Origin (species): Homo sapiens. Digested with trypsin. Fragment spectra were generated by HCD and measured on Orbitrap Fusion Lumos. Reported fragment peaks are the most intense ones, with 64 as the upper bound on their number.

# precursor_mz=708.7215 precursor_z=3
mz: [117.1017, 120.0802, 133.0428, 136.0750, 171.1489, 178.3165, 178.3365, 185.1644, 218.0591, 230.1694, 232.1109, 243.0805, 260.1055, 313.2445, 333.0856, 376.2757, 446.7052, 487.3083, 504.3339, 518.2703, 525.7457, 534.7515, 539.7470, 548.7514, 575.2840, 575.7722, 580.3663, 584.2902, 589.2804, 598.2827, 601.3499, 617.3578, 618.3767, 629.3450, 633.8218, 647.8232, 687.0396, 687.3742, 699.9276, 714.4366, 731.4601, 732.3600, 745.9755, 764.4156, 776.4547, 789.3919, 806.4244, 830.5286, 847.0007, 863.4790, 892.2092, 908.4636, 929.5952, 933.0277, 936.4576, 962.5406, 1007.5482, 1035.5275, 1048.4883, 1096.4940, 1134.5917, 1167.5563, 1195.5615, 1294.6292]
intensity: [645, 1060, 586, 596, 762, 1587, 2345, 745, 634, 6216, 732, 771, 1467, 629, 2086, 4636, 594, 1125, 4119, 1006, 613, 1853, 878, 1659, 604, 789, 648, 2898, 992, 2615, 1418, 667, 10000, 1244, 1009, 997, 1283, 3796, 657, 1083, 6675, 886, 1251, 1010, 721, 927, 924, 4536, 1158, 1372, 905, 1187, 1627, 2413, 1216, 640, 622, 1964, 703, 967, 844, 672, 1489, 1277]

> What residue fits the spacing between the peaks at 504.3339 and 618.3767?
The gap comes to 114.0428. The residue that fits is asparagine (N), residue mass 114.0429.

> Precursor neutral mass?
In daltons, 2123.143, from (m/z − 1.00728) × 3.

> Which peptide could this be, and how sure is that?
VC[Carbamidomethyl]GDSDK[TMT6plex]GFVVINQK[TMT6plex] (confidence 0.99)

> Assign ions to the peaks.
- y1, 376.2757
- y2, 504.3339
- y3, 618.3767
- y4, 731.4601
- y5, 830.5286
- y6, 929.5952
- y9++, 745.9755
- y11++, 847.0007
- y13++, 933.0277
- b2, 260.1055
- b8, 1048.4883
- b9, 1195.5615
- b9++, 598.2827
- b10, 1294.6292
- b10++, 647.8232
- y2-NH3, 487.3083
- y3-NH3, 601.3499
- y4-NH3, 714.4366
- b9-H2O++, 589.2804
- a2, 232.1109
- internal C[Carbamidomethyl]G, 218.0591
- internal C[Carbamidomethyl]GD, 333.0856
- immonium F, 120.0802
- immonium C(cam), 133.0428
- cleaved tag, 230.1694

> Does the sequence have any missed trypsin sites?
1, after K7.

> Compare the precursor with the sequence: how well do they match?
The m/z should be 708.7223 in theory, so the error is -1.1 ppm.

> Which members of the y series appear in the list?
y1, y2, y3, y4, y5, y6, y9, y11 and y13.